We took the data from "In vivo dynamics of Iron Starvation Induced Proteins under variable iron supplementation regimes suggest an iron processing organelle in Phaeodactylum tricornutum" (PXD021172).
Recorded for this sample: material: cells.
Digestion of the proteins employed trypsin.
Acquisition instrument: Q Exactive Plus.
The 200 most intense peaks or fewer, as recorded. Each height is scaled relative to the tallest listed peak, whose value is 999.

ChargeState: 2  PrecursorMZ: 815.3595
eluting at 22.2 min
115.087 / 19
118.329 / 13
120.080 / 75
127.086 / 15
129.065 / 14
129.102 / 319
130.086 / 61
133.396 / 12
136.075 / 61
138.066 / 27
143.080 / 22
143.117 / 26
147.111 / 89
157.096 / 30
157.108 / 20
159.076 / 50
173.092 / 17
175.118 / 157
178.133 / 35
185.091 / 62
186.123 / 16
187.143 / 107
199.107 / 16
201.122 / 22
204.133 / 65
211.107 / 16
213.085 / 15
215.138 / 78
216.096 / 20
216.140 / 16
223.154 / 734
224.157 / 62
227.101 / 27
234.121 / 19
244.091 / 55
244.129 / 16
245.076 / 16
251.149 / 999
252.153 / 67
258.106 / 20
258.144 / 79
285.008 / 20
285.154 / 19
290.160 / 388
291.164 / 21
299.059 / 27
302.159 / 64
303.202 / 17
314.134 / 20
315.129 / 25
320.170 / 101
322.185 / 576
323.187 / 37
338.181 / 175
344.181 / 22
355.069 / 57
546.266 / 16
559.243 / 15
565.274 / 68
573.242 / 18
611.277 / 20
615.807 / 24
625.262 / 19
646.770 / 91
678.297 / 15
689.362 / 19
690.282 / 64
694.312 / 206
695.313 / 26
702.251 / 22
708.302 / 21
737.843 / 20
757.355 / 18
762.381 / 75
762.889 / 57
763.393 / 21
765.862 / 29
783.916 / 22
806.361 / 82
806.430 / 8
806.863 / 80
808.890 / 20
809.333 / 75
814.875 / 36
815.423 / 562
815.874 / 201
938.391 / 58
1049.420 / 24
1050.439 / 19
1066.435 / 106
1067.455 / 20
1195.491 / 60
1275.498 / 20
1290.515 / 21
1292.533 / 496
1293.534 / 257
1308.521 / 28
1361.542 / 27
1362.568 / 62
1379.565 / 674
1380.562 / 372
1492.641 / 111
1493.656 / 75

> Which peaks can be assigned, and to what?
- 120.080: immonium F
- 157.096: internal SP-CO
- 157.108: y1-H2O
- 175.118: y1
- 185.091: internal SP
- 199.107: internal PE-CO
- 201.122: internal LS
- 216.096: internal QD-CO
- 223.154: a2
- 224.157: a2+i
- 227.101: internal PE
- 244.091: internal QD
- 245.076: internal ED
- 251.149: b2
- 252.153: b2+i
- 258.106: internal EQ
- 314.134: internal SPE
- 320.170: b3-H2O
- 322.185: y2
- 323.187: y2+i
- 338.181: b3
- 546.266: b5-H2O
- 565.274: y4
- 646.770: y10²⁺
- 690.282: y11²⁺
- 694.312: y5
- 695.313: y5+i
- 806.361: parent-H2O²⁺
- 806.863: parent-H2O²⁺+i
- 809.333: y6
- 938.391: y7
- 1049.420: y8-NH3
- 1066.435: y8
- 1195.491: y9
- 1275.498: y10-NH3
- 1290.515: b11-H2O
- 1292.533: y10
- 1293.534: y10+i
- 1308.521: b11
- 1361.542: y11-H2O
- 1379.565: y11
- 1380.562: y11+i
- 1492.641: y12
- 1493.656: y12+i

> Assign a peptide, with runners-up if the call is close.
{"HLSPEQEDEQDFR": "almost certain"}

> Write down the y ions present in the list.
y1, y2, y4, y5, y6, y7, y8, y9, y10, y11 and y12.

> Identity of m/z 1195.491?
m/z 1195.491: y9, the last 9 residues (EQEDEQDFR), charge 1+.

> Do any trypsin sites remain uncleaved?
No site was missed.